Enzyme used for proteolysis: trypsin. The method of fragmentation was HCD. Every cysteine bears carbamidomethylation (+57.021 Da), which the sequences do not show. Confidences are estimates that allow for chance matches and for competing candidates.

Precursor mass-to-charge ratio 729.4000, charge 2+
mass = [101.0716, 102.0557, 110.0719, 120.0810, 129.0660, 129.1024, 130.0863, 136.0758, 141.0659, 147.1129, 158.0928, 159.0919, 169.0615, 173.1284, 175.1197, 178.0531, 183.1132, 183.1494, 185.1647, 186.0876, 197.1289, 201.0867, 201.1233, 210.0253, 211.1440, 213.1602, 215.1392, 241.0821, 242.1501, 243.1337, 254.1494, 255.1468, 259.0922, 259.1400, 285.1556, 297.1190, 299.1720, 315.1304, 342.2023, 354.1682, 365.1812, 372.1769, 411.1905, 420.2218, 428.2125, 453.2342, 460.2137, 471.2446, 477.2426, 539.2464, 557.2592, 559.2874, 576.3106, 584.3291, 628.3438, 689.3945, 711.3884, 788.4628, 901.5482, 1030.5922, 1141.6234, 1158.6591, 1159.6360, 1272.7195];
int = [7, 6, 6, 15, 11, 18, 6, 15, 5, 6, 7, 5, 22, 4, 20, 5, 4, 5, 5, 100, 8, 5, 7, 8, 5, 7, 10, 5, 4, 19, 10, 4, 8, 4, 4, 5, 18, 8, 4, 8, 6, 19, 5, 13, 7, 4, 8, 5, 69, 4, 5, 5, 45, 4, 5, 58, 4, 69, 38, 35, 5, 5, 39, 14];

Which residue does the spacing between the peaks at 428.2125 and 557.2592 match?
They sit 129.0467 apart, and that matches glutamate (E) (residue mass 129.0426).

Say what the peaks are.
y1+ +R at 175.1197 | y4+ +GST at 420.2218 | y5+ +G at 477.2426 | y6+ +V at 576.3106 | y7+ +L at 689.3945 | y8+ +V at 788.4628 | y9+ +I at 901.5482 | y10+ +E at 1030.5922 | y11+ +Q[Deamidated] at 1159.6360 | y12+ +I at 1272.7195 | b2+ +GQ at 186.0876 | b3+ +I at 299.1720 | b4+ +Q[Deamidated] at 428.2125 | b5+ +E at 557.2592 | y2-NH3+ at 259.1400 | y5-NH3+ at 460.2137 | y6-NH3+ at 559.2874 | y11-H2O+ at 1141.6234 | y12-NH3++ at 628.3438 | b2-NH3+ at 169.0615 | b4-NH3+ at 411.1905 | b5-H2O+ at 539.2464 | a2+ at 158.0928 | int. IV-CO at 185.1647 | int. IV at 213.1602 | int. IQ[Deamidated]-CO at 215.1392 | int. Q[Deamidated]E-H2O at 241.0821 | int. QI at 242.1501 | int. IQ[Deamidated] at 243.1337 | int. Q[Deamidated]E at 259.0922 | int. EIV at 342.2023 | int. IQ[Deamidated]E-H2O at 354.1682 | int. IQ[Deamidated]E at 372.1769 | int. Q[Deamidated]EIV at 471.2446 | imm(Q) at 101.0716 | imm(E) at 102.0557

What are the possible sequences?
GQIQ[Deamidated]EIVLVGGSTR
P(correct): 99%

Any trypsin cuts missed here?
None present.

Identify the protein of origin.
Heat shock-related 70 kDa protein 2 (HSPA2, P54652), residues 332 to 345.